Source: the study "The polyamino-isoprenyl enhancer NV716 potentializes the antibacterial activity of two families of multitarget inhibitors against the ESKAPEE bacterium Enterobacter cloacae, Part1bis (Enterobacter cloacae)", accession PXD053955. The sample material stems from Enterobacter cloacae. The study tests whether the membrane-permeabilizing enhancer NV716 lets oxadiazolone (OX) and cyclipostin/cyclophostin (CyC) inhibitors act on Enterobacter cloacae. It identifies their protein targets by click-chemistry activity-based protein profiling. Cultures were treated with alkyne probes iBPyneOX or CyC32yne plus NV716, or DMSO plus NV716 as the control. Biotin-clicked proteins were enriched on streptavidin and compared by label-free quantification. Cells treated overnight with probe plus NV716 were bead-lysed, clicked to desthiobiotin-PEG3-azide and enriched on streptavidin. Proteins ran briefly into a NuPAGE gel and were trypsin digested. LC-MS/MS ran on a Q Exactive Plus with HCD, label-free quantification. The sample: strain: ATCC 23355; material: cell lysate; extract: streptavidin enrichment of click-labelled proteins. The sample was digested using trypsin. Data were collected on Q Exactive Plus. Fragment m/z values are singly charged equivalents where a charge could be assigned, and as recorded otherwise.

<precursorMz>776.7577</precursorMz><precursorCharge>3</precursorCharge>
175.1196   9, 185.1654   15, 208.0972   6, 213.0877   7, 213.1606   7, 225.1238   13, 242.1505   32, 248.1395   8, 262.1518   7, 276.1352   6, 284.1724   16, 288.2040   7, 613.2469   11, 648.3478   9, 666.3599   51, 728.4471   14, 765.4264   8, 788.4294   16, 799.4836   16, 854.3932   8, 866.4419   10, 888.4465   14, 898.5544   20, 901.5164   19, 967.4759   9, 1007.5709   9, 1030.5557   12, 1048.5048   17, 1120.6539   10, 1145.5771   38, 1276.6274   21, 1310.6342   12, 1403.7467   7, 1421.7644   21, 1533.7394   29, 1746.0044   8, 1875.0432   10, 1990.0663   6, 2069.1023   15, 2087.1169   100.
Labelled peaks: [(284.17, "y(2) +HK"), (666.36, "y(6)"), (765.43, "y(7) +V"), (1007.57, "y(9) +NK"), (1120.65, "y(10) +L"), (1746.00, "y(16)"), (1875.04, "y(17) +E"), (1990.07, "y(18) +D"), (2087.12, "y(19) +P"), (242.15, "b(2) +LQ"), (854.39, "b(8)"), (967.48, "b(9) +I"), (648.35, "y(6)-H2O"), (2069.10, "y(19)-H2O"), (225.12, "b(2)-NH3"), (213.09, "int(PD)"), (613.25, "int(PDEGVD)")]
Likeliest peptide: LQPDEGVDIQILNKVPGLDHK (prob. 99%)
PTMs: none; Formula: C103H170N28O33; Precursor error: +1.2 ppm; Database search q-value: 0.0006; Stretches of unproven order: L1-Q2, G6-D8, Q10-I11, N13-K14, P16-D19, H20-K21